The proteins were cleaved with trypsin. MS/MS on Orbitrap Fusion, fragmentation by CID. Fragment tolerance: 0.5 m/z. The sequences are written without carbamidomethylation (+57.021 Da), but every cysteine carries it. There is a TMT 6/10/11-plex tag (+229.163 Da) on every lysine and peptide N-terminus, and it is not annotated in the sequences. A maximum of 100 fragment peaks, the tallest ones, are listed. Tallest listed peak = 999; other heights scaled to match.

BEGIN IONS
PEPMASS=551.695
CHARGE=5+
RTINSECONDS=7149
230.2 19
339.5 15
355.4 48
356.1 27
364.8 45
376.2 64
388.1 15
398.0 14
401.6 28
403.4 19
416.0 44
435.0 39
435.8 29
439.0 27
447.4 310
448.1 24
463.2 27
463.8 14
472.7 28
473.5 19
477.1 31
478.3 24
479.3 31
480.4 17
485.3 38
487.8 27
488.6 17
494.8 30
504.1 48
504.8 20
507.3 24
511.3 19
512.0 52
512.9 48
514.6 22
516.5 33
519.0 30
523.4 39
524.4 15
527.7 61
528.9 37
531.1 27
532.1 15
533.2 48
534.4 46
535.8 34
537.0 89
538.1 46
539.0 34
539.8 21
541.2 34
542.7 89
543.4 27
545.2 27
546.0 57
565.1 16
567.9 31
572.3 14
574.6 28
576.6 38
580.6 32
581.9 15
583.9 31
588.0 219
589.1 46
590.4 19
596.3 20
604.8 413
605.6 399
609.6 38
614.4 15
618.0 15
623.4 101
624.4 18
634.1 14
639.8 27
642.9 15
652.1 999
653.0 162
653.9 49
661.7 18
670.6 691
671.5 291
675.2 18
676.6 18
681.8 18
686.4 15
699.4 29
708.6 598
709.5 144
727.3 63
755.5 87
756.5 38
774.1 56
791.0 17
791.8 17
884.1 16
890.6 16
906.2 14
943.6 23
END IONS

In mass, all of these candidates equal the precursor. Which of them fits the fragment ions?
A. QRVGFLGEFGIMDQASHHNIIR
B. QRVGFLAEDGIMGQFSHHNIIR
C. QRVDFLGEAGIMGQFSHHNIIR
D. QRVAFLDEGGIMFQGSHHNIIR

Candidate C: QRVDFLGEAGIMGQFSHHNIIR. Per candidate, the matched b and y ions number 12 for A, 18 for B, 25 for C and 20 for D.

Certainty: 99%
Fragment ions: 652.1 b10++, 670.6 y11++, 708.6 b11++, 604.8 y10++, 447.4 y11+++, 588.0 b8++, 623.4 b9++, 755.5 y13++